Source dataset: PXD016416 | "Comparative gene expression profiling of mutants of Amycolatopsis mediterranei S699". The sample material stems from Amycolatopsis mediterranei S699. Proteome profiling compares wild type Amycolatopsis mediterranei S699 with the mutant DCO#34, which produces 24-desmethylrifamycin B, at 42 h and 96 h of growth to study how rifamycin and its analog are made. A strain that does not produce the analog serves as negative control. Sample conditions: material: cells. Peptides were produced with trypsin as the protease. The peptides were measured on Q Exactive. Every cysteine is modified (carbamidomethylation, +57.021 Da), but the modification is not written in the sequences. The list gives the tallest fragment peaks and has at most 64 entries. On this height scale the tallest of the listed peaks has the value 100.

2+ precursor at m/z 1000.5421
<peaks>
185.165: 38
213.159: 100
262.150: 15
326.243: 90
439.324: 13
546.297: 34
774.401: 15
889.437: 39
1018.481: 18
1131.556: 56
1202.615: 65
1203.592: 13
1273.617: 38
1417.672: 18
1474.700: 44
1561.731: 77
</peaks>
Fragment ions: y2 +SR = 262.150, y5 +NAV = 546.297, y7 +LD = 774.401, y8 +D = 889.437, y9 +E = 1018.481, y10 +L = 1131.556, y11 +A = 1202.615, y12 +A = 1273.617, y14 +GS = 1417.672, y15 +G = 1474.700, y16 +S = 1561.731, b2 +IV = 213.159, b3 +L = 326.243, b4 +L = 439.324, a2 = 185.165
Top candidate: IVLLSGGSAALEDLDNAVSR
P(correct): 0.99
Formula: C85H146N24O31
Calculated mass: 1999.0586 Da
Mass error: +5.5 ppm
Share of listed intensity explained: 98%
Backbone bonds with an ion: 13 of 19
Organism: Amycolatopsis mediterranei
Order not shown by the fragments: I1-V2, G7-S8, L14-D15, N16-V18, S19-R20